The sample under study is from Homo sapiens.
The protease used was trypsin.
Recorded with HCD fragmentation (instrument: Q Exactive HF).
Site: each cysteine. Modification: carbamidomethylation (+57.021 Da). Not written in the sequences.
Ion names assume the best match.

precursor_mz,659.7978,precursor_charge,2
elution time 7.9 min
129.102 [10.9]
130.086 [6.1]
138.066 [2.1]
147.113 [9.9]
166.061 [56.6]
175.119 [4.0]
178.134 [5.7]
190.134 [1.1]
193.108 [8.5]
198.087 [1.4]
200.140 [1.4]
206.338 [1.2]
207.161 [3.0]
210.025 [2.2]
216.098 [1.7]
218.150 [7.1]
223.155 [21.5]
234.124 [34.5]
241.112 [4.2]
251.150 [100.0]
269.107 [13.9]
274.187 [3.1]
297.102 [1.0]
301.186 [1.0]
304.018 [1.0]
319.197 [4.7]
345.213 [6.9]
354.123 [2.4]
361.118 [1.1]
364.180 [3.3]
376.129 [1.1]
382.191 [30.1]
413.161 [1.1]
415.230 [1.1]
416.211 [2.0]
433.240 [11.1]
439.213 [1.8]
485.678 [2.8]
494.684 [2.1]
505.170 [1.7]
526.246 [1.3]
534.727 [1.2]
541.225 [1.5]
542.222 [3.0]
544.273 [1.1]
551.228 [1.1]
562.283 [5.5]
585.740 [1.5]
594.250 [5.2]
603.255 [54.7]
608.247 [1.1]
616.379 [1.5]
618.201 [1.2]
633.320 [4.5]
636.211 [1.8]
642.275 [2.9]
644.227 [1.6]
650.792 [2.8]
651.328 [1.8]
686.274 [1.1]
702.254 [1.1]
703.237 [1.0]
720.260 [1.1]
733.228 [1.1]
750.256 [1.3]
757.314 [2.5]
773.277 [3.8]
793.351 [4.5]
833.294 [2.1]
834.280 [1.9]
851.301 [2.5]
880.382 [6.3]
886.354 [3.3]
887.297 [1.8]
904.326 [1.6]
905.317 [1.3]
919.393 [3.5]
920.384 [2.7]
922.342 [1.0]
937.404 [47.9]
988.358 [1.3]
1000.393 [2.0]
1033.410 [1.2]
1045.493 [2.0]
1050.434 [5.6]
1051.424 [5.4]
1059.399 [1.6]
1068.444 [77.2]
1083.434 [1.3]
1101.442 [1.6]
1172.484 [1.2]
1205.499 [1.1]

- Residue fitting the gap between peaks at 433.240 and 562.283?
  Spacing 129.043 -> glutamate (E), residue mass 129.043.

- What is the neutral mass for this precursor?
  1317.581 Da, where the mass equals 2 times (m/z − 1.00728).

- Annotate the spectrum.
  y1 +K 147.113
y2 +A 218.150
y3 +T 319.197
y4 +N 433.240
y5 +E 562.283
y6 +A 633.320
y7 +C 793.351
y8 +S 880.382
y9 +G 937.404
y10 +M 1068.444
y10^2 534.727
y11 +H 1205.499
y11^2 603.255
b2 +IH 251.150
b3 +M 382.191
b4 +G 439.213
b5 +S 526.246
b6 +C 686.274
b7 +A 757.314
b8 +E 886.354
b9 +N 1000.393
b10 +T 1101.442
b10^2 551.228
b11 +A 1172.484
y1-H2O 129.102
y1-NH3 130.086
y2-H2O 200.140
y3-H2O 301.186
y4-H2O 415.230
y4-NH3 416.211
y5-H2O 544.273
y9-H2O 919.393
y9-NH3 920.384
y10-H2O 1050.434
y10-NH3 1051.424
y11-H2O^2 594.250
b3-H2O 364.180
b10-H2O 1083.434
b10-H2O^2 542.222
a2 223.155
prec-H2O^2 650.792
internal NT-H2O 198.087
internal NT 216.098
internal HM-CO 241.112
internal HM 269.107
internal CAE 361.118
internal GSCA 376.129
internal HMGS 413.161

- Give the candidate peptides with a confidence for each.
  IHMGSCAENTAK
Conf.: almost certain, 99%
Alternatives: none

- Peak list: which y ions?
  y1, y2, y3, y4, y5, y6, y7, y8, y9, y10 and y11.

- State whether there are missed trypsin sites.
  None present.